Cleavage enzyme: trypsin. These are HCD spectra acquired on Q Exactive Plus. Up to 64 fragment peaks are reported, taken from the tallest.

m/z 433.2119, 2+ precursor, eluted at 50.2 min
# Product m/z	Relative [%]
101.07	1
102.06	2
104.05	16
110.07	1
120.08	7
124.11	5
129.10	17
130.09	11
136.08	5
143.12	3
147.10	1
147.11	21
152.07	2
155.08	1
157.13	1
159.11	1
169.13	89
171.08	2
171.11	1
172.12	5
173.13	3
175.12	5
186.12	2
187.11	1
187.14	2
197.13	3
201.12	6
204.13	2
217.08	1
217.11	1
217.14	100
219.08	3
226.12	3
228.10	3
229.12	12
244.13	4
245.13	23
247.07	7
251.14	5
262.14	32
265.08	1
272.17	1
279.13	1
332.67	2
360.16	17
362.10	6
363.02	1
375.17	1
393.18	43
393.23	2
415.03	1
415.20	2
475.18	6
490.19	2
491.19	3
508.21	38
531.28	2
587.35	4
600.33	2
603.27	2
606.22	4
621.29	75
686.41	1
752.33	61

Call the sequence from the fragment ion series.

The precursor sits at m/z 433.2119 with charge 2+, so the neutral mass is 864.409 Da.

For the y series, read from the C-terminus and start from water plus a proton (19.018):
y1 147.11: +128.09 = K
y2 262.14: +115.03 = D
y3 393.18: +131.04 = M
y4 508.21: +115.03 = D
y5 621.29: +113.08 = L/I
y6 752.33: +131.04 = M
From the final y ion to the whole peptide (MH+): 113.09 = L/I

The peptide that matches is IMIDMDK, with a calculated mass of 864.409 Da. Note that the steps do not separate L from I.

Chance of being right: 99%
Assigned peaks: y_1 at 147.11, y_2 at 262.14, y_3 at 393.18, y_4 at 508.21, y_5 at 621.29, y_6 at 752.33, b_2 at 245.13, y_1-18 at 129.10, y_1-17 at 130.09, y_2-18 at 244.13, y_3-18 at 375.17, y_4-18 at 490.19, y_5-18 at 603.27, a_2 at 217.14, int ID-28 at 201.12, int DM-28 at 219.08, int ID at 229.12, int DM at 247.07, int MID at 360.16, int DMD at 362.10, int IDMD at 475.18, M immonium at 104.05